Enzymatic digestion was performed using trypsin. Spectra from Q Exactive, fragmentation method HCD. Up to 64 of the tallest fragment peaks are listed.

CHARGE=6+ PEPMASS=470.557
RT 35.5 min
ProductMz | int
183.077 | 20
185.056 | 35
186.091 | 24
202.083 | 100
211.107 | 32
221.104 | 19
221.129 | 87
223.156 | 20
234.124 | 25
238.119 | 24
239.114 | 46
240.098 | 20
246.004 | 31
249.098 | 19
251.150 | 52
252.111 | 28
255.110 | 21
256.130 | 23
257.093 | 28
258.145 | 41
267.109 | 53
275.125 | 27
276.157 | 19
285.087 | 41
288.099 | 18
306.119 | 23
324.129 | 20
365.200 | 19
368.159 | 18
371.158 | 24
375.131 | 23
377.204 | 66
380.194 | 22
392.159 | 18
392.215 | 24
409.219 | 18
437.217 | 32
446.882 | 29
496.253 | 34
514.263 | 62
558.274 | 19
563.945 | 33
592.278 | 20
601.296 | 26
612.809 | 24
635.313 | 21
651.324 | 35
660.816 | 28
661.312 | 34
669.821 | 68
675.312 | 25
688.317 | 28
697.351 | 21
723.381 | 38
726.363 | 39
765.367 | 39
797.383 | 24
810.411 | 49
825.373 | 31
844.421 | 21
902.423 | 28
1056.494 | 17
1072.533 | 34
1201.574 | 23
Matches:
  NWEAGNTFTC(+57.02)SVLHEGLHNHHTEK	90%
Calculated monoisotopic mass: 2817.2678 Da; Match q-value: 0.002; Neutral mass: 2817.298 Da
Annotated peaks: 258.145 y2-H2O | 276.157 y2 | 306.119 int. HEG-H2O | 324.129 int. HEG | 368.159 int. HTE | 377.204 y3 | 380.194 int. LHE | 437.217 int. LHEG | 446.882 y11+++ | 496.253 y4-H2O | 514.263 y4 | 601.296 y10++ | 651.324 y5 | 660.816 y11-H2O++ | 661.312 y11-NH3++ | 669.821 y11++ | 726.363 y12++ | 765.367 y6 | 810.411 y14-H2O++ | 902.423 y7 | 1072.533 y9 | 1201.574 y10